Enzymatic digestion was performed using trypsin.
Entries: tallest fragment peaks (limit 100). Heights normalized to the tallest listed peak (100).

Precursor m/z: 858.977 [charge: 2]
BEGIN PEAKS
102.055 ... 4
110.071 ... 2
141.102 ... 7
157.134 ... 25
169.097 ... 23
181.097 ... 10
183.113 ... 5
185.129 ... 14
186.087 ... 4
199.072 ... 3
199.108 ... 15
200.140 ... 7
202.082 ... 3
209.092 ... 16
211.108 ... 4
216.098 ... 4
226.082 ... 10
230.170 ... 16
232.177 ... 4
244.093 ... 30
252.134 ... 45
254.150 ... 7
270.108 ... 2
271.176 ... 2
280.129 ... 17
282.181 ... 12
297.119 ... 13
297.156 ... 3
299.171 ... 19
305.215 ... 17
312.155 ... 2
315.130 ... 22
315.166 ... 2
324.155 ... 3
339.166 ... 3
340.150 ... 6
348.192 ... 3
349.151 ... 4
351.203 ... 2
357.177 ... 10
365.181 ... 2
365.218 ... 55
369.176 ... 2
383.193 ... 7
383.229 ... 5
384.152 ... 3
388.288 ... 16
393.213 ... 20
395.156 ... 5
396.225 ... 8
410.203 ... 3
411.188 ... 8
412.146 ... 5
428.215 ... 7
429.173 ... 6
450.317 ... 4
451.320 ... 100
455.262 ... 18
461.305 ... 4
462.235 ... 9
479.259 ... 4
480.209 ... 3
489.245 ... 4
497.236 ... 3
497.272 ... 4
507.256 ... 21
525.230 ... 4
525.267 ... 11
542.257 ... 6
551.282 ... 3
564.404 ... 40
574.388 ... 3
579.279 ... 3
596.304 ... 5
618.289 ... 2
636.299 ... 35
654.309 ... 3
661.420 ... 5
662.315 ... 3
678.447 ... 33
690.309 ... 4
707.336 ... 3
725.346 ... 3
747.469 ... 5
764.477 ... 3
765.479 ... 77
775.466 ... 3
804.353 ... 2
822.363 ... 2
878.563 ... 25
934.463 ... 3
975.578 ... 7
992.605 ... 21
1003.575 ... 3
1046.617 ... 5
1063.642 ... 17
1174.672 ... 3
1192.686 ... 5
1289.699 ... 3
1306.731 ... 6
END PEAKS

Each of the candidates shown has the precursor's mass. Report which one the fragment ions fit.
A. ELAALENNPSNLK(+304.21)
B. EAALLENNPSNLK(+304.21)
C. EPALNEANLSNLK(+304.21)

C.

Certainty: secure, 99%
Peak annotations: {"y1": 451.320, "y2": 564.404, "y3": 678.447, "y4": 765.479, "y5": 878.563, "y6": 992.605, "y7": 1063.642, "y8": 1192.686, "y9": 1306.731, "b5": 525.267, "b6": 654.309, "b7": 725.346, "y3-NH3": 661.420, "y4-H2O": 747.469, "y6-NH3": 975.578, "y7-NH3": 1046.617, "y8-H2O": 1174.672, "y9-NH3": 1289.699, "b2-H2O": 209.092, "b3-H2O": 280.129, "b4-H2O": 393.213, "b5-H2O": 507.256, "b6-H2O": 636.299, "b7-H2O": 707.336, "b8-NH3": 822.363, "b9-H2O": 934.463, "a1": 102.055, "a2": 199.108, "a5": 497.272, "int. PA-CO": 141.102, "int. AL-CO": 157.134, "int. PA": 169.097, "int. AL": 185.129, "int. AN": 186.087, "int. SN": 202.082, "int. NE-CO": 216.098, "int. NE-H2O": 226.082, "int. NE": 244.093, "int. PAL": 282.181, "int. NEA-H2O": 297.119, "int. NLS-H2O": 297.156, "int. ALN": 299.171, "int. NEA": 315.130, "int. NLS": 315.166, "int. LNE-H2O": 339.166, "int. LNE": 357.177, "int. PALN": 396.225, "int. ALNE": 428.215, "int. NEAN": 429.173, "int. PALNEA": 596.304, "cleaved tag": 305.215}